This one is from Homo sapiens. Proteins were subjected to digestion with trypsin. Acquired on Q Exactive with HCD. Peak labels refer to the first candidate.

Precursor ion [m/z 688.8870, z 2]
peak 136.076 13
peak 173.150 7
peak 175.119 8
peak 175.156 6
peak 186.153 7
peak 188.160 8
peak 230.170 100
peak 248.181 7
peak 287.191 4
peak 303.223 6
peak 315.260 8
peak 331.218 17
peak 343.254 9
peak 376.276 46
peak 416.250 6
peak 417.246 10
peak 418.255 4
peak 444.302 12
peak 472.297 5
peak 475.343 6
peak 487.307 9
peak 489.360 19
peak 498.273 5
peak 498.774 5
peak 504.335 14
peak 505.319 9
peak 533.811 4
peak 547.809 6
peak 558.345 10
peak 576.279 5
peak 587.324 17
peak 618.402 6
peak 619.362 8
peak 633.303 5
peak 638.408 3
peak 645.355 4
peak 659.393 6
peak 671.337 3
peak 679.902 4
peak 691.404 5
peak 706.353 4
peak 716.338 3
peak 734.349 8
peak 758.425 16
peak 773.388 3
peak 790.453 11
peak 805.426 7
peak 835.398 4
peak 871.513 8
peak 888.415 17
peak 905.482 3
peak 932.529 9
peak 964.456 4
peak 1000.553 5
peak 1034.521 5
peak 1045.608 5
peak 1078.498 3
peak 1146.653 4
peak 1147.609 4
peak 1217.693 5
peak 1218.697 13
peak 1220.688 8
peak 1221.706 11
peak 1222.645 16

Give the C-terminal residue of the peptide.
It is lysine (K).

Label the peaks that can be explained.
376.276 -> y1 +K(+229.16), 489.360 -> y2 +L, 790.453 -> y5 +GED, 905.482 -> y6 +D, 1034.521 -> y7 +E, 343.254 -> b1 +(+229.16)-I, 472.297 -> b2 +E, 587.324 -> b3 +D, 773.388 -> b5 +GE, 888.415 -> b6 +D, 315.260 -> a1, 444.302 -> a2, 230.170 -> tag ion

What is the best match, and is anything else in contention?
(+229.16)-IEDGEDLK(+229.16), probability 99%

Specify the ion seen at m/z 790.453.
The signal at m/z 790.453 is annotated y5: the last 5 residues (GEDLK), charge 1+.

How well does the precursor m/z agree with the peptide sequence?
The error is -0.4 ppm, given a calculated m/z of 688.8873.